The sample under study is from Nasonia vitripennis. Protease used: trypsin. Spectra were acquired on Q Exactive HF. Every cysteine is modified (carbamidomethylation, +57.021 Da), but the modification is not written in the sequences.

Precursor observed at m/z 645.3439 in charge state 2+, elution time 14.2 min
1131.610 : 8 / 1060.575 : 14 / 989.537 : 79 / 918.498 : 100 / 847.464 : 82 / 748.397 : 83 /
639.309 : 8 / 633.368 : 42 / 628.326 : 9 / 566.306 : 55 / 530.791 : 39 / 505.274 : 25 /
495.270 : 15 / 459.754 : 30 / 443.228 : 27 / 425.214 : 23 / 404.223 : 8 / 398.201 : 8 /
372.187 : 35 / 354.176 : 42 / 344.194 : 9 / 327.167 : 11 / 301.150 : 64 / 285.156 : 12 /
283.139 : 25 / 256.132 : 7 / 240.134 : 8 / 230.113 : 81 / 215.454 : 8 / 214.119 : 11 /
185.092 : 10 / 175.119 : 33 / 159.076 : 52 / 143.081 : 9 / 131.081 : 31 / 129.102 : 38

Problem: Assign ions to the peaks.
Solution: y1 (175.12) | y4 (404.22) | y5 (505.27) | y6 (633.37) | y7 (748.40) | y8 (847.46) | y9 (918.50) | y9 2+ (459.75) | y10 (989.54) | y10 2+ (495.27) | y11 (1060.58) | y11 2+ (530.79) | y12 (1131.61) | y12 2+ (566.31) | b2 (159.08) | b3 (230.11) | b4 (301.15) | b5 (372.19) | b6 (443.23) | b4-H2O (283.14) | b5-H2O (354.18) | b6-H2O (425.21) | b8-H2O (639.31) | a2 (131.08) | a5 (344.19) | internal AA (143.08) | internal AAA (214.12) | internal AAAA (285.16)

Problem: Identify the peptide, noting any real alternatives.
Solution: SAAAAAVDKTGATR, probability 99%